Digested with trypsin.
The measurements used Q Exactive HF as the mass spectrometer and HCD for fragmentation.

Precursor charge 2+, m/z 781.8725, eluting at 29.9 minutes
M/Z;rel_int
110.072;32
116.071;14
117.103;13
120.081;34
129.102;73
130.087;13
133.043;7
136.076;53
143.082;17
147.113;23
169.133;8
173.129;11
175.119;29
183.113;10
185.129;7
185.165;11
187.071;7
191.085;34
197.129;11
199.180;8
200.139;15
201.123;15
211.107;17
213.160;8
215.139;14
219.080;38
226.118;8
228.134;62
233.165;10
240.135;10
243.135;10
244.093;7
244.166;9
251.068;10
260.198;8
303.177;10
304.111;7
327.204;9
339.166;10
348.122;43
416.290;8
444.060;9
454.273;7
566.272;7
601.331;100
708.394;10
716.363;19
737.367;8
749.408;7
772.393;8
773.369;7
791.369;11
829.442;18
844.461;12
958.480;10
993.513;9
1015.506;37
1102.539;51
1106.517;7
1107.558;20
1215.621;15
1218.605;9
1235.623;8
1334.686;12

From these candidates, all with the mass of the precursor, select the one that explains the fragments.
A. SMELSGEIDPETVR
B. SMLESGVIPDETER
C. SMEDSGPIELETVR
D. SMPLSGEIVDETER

A, that is, SMELSGEIDPETVR. Matched ions (b and y): 10 for A, 5 for B, 4 for C and 2 for D.

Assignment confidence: firm, 99%
Matched peaks:
175.119	y1
191.085	a2
219.080	b2
348.122	b3
601.331	y5
716.363	y6
829.442	y7
958.480	y8
1015.506	y9
1102.539	y10
1215.621	y11